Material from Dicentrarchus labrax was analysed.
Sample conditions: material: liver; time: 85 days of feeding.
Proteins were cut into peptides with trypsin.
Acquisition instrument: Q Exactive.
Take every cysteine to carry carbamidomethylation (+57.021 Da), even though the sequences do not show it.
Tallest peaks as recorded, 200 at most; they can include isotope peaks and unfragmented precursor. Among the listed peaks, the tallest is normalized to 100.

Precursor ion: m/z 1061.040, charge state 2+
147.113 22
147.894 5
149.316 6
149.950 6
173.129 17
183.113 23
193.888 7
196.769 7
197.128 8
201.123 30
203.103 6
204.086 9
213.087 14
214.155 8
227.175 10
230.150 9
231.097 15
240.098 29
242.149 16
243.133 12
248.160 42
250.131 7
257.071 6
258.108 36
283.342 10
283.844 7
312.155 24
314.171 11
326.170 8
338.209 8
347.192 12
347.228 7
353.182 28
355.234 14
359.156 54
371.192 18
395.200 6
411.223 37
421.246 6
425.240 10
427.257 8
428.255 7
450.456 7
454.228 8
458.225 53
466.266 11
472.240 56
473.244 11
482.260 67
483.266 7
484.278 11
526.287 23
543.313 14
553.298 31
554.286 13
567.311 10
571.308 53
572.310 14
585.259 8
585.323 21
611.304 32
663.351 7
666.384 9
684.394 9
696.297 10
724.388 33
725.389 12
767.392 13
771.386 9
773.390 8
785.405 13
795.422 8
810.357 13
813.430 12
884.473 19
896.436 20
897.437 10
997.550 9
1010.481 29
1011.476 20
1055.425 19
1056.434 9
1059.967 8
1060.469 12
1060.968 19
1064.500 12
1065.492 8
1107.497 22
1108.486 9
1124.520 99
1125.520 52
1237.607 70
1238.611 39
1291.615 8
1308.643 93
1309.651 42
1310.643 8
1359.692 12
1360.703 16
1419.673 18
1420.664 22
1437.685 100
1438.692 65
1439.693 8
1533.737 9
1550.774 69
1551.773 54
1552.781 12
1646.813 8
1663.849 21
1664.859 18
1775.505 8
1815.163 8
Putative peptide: VTEQLIEAINNGDLEAYTK
Estimated confidence: 0.99
Elemental formula: C92H149N23O34 | Monoisotopic mass: 2120.0637 Da | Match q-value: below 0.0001 | Order not fixed by the main ion series: V1-T2, E3-Q4, G12-D13
Fragment assignments:
147.113	y1+
173.129	a2+
183.113	b2-H2O+
201.123	b2+
203.103	TE-CO internal
213.087	TE-H2O internal
214.155	QL-CO internal
227.175	LI internal
230.150	y2-H2O+
231.097	TE internal
240.098	EQ-H2O internal
242.149	QL internal
243.133	IE internal
248.160	y2+
258.108	EQ internal
312.155	b3-H2O+
314.171	IEA internal
353.182	EQL-H2O internal
355.234	QLI internal
359.156	TEQ internal
371.192	EQL internal
411.223	y3+
427.257	LIEA internal
458.225	b4+
472.240	TEQL internal
473.244	TEQL internal isotope
482.260	y4+
483.266	y4+ isotope
484.278	EQLI internal
543.313	a5+
553.298	b5-H2O+
554.286	b5-NH3+
571.308	b5+
572.310	b5+ isotope
611.304	y5+
666.384	b6-H2O+
684.394	b6+
724.388	y6+
725.389	y6+ isotope
795.422	b7-H2O+
813.430	b7+
884.473	b8+
896.436	y8+
897.437	y8+ isotope
997.550	b9+
1010.481	y9+
1011.476	y9+ isotope
1107.497	y10-NH3+
1124.520	y10+
1125.520	y10+ isotope
1237.607	y11+
1238.611	y11+ isotope
1291.615	y12-NH3+
1308.643	y12+
1309.651	y12+ isotope
1310.643	y12+ 2nd isotope
1419.673	y13-H2O+
1420.664	y13-NH3+
1437.685	y13+
1438.692	y13+ isotope
1439.693	y13+ 2nd isotope
1533.737	y14-NH3+
1550.774	y14+
1551.773	y14+ isotope
1552.781	y14+ 2nd isotope
1646.813	y15-NH3+
1663.849	y15+
1664.859	y15+ isotope